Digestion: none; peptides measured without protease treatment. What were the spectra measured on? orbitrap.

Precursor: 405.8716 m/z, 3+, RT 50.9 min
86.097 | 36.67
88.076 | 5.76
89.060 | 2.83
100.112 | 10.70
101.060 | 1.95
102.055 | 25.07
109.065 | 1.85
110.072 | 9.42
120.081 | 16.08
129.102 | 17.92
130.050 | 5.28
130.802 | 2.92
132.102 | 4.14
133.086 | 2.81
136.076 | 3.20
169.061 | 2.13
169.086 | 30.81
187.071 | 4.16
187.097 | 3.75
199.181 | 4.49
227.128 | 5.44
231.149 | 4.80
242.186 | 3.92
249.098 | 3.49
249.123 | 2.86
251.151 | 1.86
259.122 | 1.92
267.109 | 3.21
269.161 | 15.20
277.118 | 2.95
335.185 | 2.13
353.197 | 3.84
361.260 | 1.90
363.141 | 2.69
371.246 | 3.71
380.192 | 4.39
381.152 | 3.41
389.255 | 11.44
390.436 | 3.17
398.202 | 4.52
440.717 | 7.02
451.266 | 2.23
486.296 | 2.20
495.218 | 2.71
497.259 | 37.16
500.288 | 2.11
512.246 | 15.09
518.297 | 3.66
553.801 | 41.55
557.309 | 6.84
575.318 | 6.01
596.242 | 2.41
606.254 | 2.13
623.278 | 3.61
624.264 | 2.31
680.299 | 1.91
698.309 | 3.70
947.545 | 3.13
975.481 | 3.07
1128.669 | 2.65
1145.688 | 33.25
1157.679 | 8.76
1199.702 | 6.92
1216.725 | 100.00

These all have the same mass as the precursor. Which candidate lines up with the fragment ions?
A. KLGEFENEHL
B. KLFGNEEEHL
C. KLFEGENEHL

KLFEGENEHL, option C. b and y ion matches: 6 for A, 5 for B and 9 for C.

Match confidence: 99%
Marked peaks: 86.097 (imm(L/I)), 102.055 (imm(E)), 120.081 (imm(F)), 269.161 (y2+), 512.246 (y4+), 389.255 (b3+), 110.072 (imm(H)), 557.309 (b5-H2O+), 575.318 (b5+), 398.202 (y3+), 380.192 (y3-H2O+), 132.102 (y1+), 242.186 (b2+), 371.246 (b3-H2O+), 698.309 (y6+), 518.297 (b4+), 623.278 (y5-H2O+), 381.152 (NEH internal), 495.218 (y4-NH3+), 363.141 (NEH-H2O internal), 624.264 (y5-NH3+), 500.288 (b4-H2O+), 680.299 (y6-H2O+), 361.260 (a3+), 251.151 (y2-H2O+)